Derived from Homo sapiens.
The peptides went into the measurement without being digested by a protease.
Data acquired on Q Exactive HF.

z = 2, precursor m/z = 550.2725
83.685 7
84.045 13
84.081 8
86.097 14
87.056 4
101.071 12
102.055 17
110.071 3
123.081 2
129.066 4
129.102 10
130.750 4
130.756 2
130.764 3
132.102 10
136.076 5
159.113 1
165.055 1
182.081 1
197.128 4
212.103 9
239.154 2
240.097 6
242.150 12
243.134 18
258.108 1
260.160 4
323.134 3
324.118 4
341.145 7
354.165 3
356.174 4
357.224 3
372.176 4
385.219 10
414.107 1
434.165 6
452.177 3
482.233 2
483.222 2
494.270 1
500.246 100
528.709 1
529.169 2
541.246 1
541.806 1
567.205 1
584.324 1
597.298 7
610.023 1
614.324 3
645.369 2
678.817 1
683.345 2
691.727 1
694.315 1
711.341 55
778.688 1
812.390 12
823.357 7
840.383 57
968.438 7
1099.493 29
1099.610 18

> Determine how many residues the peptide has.
9 residues.

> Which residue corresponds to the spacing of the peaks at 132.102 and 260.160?
The two peaks differ by 128.058; this matches glutamine (Q), residue mass 128.059.

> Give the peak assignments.
84.05	imm(E-H2O)
86.10	imm(L/I)
87.06	imm(N)
101.07	imm(Q)
102.06	imm(E)
132.10	y1
212.10	int(PN)
240.10	int(EQ-H2O)
242.15	y2-H2O
243.13	y2-NH3
258.11	int(EQ)
260.16	y2
323.13	int(PNE-H2O)
341.15	int(PNE)
356.17	b6++
357.22	a3
372.18	y3-NH3
385.22	b3
482.23	b4-H2O
483.22	b4-NH3
500.25	b4
597.30	b5
683.35	a6
694.32	b6-NH3
711.34	b6
812.39	a7
823.36	b7-NH3
840.38	b7
968.44	b8

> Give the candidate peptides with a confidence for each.
REVDPNEQL 99%